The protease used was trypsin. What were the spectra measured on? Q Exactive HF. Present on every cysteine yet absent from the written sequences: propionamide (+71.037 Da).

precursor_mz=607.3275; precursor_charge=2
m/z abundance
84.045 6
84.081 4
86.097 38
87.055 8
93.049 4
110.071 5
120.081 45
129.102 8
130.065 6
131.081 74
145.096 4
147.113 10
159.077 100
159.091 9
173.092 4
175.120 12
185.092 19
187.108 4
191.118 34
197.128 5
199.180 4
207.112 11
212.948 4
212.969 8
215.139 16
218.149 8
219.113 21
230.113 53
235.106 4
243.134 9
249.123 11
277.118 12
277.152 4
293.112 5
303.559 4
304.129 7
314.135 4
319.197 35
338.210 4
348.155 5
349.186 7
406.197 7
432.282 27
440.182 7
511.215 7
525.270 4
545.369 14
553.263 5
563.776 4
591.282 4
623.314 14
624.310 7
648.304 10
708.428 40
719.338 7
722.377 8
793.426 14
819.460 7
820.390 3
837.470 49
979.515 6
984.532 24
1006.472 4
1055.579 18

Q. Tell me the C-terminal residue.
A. Lysine [K].

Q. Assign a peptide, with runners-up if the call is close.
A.
1. SAAFEYIITAK [0.99]

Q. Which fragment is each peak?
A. 147.113 (y1); 218.149 (y2); 319.197 (y3); 432.282 (y4); 545.369 (y5); 708.428 (y6); 837.470 (y7); 984.532 (y8); 1055.579 (y9); 159.077 (b2); 230.113 (b3); 129.102 (y1-H2O); 819.460 (y7-H2O); 131.081 (a2); 145.096 (TA-CO internal); 173.092 (TA internal); 191.118 (AF-CO internal); 197.128 (IT-H2O internal); 215.139 (IT internal); 219.113 (AF internal); 249.123 (FE-CO internal); 277.118 (FE internal); 277.152 (YI internal); 293.112 (EY internal); 348.155 (AFE internal); 406.197 (EYI internal); 440.182 (FEY internal); 511.215 (AFEY internal); 553.263 (FEYI internal); 84.045 (immonium E-H2O); 84.081 (immonium K-NH3); 86.097 (immonium L/I); 120.081 (immonium F)

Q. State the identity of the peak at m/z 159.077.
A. What appears at m/z 159.077 is b2, namely the first 2 residues (SA), charge 1+.

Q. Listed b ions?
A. b2 and b3.